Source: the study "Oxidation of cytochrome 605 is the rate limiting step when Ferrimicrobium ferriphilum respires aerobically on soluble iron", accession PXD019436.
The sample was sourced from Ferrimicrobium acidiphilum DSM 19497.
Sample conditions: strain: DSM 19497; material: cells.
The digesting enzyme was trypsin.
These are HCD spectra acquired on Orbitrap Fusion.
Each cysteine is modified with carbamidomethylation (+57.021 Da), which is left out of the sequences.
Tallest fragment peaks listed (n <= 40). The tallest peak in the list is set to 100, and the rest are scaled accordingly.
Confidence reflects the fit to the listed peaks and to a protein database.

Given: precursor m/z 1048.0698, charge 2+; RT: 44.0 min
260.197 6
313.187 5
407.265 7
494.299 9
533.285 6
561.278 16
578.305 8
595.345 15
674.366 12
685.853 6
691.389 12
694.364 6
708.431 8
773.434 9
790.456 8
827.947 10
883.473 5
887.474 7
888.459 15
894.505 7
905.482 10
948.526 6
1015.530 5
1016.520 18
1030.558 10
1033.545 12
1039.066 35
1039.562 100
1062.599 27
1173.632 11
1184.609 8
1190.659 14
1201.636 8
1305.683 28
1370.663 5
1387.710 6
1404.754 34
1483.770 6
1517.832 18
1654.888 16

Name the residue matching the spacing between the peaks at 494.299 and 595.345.
The difference is 101.046, which corresponds to threonine (T), residue mass 101.048.

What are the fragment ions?
260.197 → y2
313.187 → b3
407.265 → y3
494.299 → y4
561.278 → b5-NH3
578.305 → b5
595.345 → y5
674.366 → b6-NH3
685.853 → b12-NH3++
691.389 → b6
694.364 → b12++
708.431 → y6
773.434 → b7-NH3
790.456 → b7
827.947 → y14++
883.473 → y15-NH3++
887.474 → b8-H2O
888.459 → b8-NH3
894.505 → y7
905.482 → b8
948.526 → y16++
1015.530 → b9-H2O
1016.520 → b9-NH3
1033.545 → b9
1039.066 → precursor-H2O++
1039.562 → precursor-NH3++
1062.599 → y9
1173.632 → y10-NH3
1184.609 → b11-NH3
1190.659 → y10
1201.636 → b11
1305.683 → y11
1387.710 → b12
1404.754 → y12
1483.770 → b13-NH3
1517.832 → y13
1654.888 → y14

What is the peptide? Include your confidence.
QALQHLVDQPAWITSFLK
How sure: firm
Competing matches: none close

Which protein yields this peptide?
Periplasmic oligopeptide-binding protein (oppA, A0A0D8FXN5), residues 373 to 390.

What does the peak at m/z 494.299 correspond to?
Identity of m/z 494.299: y4 - the last 4 residues (SFLK), charge 1+.

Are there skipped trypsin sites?
Missed cleavages: none.